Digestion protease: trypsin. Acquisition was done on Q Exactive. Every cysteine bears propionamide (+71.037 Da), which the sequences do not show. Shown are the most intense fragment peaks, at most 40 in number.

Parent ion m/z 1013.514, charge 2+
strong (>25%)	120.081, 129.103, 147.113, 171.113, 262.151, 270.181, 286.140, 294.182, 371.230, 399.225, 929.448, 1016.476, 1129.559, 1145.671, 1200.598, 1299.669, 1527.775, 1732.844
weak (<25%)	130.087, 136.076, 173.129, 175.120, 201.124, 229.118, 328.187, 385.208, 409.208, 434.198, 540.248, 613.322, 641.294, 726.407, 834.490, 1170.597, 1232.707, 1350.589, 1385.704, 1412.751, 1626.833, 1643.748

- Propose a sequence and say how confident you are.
  LGVLGDWDRPYLTMDFK (prob. 0.99)

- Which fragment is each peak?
  147.11 = y1 | 294.18 = y2 | 409.21 = y3 | 540.25 = y4 | 641.29 = y5 | 1170.60 = y9 | 1643.75 = y13 | 171.11 = b2 | 270.18 = b3 | 1732.84 = b15 | 129.10 = y1-H2O | 130.09 = y1-NH3 | 286.14 = internal LGD | 385.21 = internal VLGD | 120.08 = F immonium | 136.08 = Y immonium

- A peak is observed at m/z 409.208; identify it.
  Peak at m/z 409.208, assigned y3: the last 3 residues (DFK), charge 1+.

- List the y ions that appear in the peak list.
  y1, y2, y3, y4, y5, y9 and y13.

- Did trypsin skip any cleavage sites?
  None were missed.

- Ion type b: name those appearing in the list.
  b2, b3 and b15.